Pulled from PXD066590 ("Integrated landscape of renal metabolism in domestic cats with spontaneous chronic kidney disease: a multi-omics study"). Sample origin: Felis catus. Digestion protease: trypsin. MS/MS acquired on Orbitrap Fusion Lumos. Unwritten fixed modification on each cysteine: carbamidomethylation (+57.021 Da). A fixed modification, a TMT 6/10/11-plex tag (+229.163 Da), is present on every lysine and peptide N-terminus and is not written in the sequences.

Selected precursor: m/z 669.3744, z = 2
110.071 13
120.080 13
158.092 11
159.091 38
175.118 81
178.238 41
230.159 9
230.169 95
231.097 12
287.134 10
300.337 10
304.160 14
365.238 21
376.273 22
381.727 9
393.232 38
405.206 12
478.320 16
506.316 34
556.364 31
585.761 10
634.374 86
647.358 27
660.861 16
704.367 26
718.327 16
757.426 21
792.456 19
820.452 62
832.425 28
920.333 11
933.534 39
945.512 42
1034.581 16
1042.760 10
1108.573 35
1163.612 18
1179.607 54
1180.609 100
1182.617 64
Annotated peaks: cleaved tag = 230.17, b3 = 634.37, y1 = 175.12, b4 = 820.45, y7 = 945.51, b5 = 933.53, b1 = 393.23, imm. W = 159.09, b2 = 506.32, y6 = 832.43, y5 = 704.37, a1 = 365.24, a4 = 792.46, b7 = 1163.61, a2 = 478.32, parent-17^2 = 660.86, b6 = 1034.58, y2 = 304.16, int TE = 231.10, y3 = 405.21, y1-17 = 158.09, y2-17 = 287.13
Peptide call: YLQWLTER
Match probability: 99%
Mods: only the fixed ones
Monoisotopic mass: 1336.7342 Da
Mass error: +0.0 ppm
Matched intensity: 60%
Backbone bonds with an ion: 7 of 7
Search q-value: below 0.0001
Protein: D-amino-acid oxidase (DAO, A0ABI8ACL7)
Precursor neutral mass: 1336.734 Da
Residues whose order the peaks leave open: none